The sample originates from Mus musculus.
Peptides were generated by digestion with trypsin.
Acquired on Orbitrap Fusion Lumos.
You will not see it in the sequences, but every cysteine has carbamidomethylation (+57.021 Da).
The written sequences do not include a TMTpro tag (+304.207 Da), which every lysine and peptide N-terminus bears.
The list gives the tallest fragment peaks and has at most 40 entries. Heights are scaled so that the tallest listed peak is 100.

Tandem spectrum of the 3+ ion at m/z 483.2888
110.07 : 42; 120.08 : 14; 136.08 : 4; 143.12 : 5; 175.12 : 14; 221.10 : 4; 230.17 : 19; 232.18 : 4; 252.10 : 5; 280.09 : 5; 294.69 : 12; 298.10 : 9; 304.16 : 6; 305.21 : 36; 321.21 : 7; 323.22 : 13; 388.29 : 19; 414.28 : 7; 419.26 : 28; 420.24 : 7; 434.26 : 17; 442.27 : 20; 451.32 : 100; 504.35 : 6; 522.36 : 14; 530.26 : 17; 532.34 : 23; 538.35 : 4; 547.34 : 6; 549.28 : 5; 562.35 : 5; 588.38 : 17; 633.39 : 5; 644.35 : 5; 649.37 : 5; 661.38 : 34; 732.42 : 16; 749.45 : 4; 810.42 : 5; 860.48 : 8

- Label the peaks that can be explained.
  - 451.32: y(1)
- 110.07: imm. H
- 305.21: whole tag
- 661.38: b(3)
- 419.26: b(1)
- 532.34: b(2)
- 588.38: y(2)
- 732.42: b(4)
- 294.69: y(2)²⁺
- 860.48: b(5)
- 504.35: a(2)
- 633.39: a(3)

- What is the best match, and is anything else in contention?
  NLEAQHK, probability 99%

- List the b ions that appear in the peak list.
  b1, b2, b3, b4 and b5.

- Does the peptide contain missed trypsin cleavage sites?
  No, none.